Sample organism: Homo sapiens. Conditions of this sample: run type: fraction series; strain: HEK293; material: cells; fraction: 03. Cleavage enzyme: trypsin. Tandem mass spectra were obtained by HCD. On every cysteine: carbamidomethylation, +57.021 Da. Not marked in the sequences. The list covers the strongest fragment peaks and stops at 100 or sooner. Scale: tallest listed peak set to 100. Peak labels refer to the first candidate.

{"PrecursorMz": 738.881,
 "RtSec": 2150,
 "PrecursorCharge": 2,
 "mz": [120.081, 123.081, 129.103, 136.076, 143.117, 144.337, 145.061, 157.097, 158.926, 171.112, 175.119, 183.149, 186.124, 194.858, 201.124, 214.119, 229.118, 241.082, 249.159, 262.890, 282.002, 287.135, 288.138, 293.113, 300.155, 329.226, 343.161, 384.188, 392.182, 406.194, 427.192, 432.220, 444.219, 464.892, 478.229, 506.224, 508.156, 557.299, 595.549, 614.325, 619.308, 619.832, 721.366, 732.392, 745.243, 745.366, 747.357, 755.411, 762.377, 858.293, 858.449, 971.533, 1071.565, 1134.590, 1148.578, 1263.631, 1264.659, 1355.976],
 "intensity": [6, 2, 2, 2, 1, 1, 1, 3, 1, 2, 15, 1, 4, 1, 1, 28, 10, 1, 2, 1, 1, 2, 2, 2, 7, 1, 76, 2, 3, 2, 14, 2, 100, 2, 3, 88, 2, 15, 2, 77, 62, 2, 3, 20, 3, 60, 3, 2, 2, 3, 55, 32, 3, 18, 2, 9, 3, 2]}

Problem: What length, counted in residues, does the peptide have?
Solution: Number of residues: 13.

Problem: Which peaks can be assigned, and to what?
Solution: 175.119 is y1 | 444.219 is y4 | 557.299 is y5 | 614.325 is y6 | 745.366 is y7 | 858.449 is y8 | 971.533 is y9 | 1134.590 is y10 | 1263.631 is y11 | 214.119 is b2 | 343.161 is b3 | 506.224 is b4 | 619.308 is b5 | 732.392 is b6 | 427.192 is y4-17 | 186.124 is a2 | 478.229 is a4 | 143.117 is int. GI-28 | 171.112 is int. GI | 201.124 is int. VE-28 | 229.118 is int. VE | 293.113 is int. EY | 392.182 is int. VEY | 406.194 is int. EYL | 136.076 is immonium Y

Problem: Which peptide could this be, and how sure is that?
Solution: [Carbamyl]-AVEYLLMGIPGDR (high, 99%)

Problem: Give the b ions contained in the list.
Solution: b2, b3, b4, b5 and b6.